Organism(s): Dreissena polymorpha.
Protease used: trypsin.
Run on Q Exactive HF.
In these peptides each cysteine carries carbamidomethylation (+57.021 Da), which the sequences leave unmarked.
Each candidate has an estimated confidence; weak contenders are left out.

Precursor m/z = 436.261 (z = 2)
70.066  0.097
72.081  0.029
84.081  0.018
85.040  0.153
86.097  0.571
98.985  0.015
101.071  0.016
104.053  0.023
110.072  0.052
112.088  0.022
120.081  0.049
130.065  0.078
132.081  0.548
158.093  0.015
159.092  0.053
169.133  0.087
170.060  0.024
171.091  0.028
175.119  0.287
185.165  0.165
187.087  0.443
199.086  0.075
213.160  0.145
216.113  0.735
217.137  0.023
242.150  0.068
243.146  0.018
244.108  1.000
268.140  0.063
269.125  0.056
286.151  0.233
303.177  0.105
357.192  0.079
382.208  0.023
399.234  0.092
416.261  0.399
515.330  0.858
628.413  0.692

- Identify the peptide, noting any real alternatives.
  GWIVIQR (85%); alternatively GWLVIQR (10%)
The sequence fits with Ile and with Leu.

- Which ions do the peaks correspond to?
  244.108: b2, 515.330: y4, 216.113: a2, 628.413: y5, 86.097: L/I immonium, 416.261: y3, 175.119: y1, 286.151: y2-NH3, 185.165: internal IV-CO, 213.160: internal IV, 303.177: y2, 399.234: y3-NH3, 357.192: b3, 242.150: internal IQ, 159.092: W immonium, 72.081: V immonium, 112.088: R-NH3 immonium, 101.071: Q immonium, 158.093: y1-NH3